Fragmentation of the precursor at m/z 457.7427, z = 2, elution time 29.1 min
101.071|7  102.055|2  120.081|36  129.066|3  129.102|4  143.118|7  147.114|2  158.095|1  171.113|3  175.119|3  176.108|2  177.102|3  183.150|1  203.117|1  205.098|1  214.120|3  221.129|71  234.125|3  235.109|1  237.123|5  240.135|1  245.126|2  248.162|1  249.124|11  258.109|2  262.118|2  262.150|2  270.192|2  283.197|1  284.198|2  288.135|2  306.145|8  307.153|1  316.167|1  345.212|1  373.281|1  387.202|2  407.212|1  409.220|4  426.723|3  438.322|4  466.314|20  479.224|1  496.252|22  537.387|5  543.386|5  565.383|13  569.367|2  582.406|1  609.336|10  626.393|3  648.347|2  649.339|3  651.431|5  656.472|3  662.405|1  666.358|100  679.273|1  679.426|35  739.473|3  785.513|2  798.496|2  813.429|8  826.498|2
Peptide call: TFGLSFSR [confident]
PTMs: none; Chemical formula: C42H63N11O12; Share of listed intensity explained: 64%; Bonds covered: 7 of 7; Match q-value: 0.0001; Organism: Methanococcus maripaludis; Stretches of unproven order: none
Explained peaks:
175.12  y(1)
262.15  y(2)
409.22  y(3)
496.25  y(4)
609.34  y(5)
666.36  y(6)
813.43  y(7)
249.12  b(2)
306.15  b(3)
158.10  y(1)-NH3
245.13  y(2)-NH3
479.22  y(4)-NH3
648.35  y(6)-H2O
288.14  b(3)-H2O
221.13  a(2)
143.12  internal GL-CO
171.11  internal GL
177.10  internal FG-CO
205.10  internal FG
235.11  internal SF
120.08  imm. F

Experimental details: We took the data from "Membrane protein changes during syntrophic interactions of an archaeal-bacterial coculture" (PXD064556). The study's record names Nitratidesulfovibrio vulgaris str. Hildenborough and Methanococcus maripaludis S2. Proteins were subjected to digestion with trypsin. MS2 spectra: HCD, acquired on Orbitrap Exploris 480.